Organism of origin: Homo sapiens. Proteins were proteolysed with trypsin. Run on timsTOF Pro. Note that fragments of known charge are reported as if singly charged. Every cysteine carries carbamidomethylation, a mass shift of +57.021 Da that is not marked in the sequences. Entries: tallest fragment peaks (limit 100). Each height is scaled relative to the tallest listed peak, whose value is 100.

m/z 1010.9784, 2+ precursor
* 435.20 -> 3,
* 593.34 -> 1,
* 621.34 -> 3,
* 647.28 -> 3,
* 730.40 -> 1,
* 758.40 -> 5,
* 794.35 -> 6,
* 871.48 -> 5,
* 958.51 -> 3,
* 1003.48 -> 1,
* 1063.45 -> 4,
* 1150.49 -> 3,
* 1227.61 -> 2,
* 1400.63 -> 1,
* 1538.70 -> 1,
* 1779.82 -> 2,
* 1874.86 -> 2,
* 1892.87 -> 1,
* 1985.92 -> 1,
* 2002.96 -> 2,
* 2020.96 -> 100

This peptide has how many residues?
Peptide length = 17 residues.

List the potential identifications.
IQLEHHISPGDFPDCQK
Conf.: 0.99

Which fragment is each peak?
435.20 y3 | 647.28 y5 | 794.35 y6 | 1063.45 y9 | 1150.49 y10 | 1400.63 y12 | 1779.82 y15 | 621.34 b5 | 758.40 b6 | 871.48 b7 | 958.51 b8 | 1227.61 b11 | 1874.86 b16 | 593.34 a5 | 730.40 a6 | 2020.96 precursor

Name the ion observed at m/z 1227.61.
m/z 1227.61 is identified as b11, representing the first 11 residues (IQLEHHISPGD), charge 1+.

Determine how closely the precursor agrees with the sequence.
The calculated m/z is 1010.9809, so the error is -2.5 ppm.

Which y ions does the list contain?
y3, y5, y6, y9, y10, y12 and y15.

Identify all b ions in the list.
b5, b6, b7, b8, b11 and b16.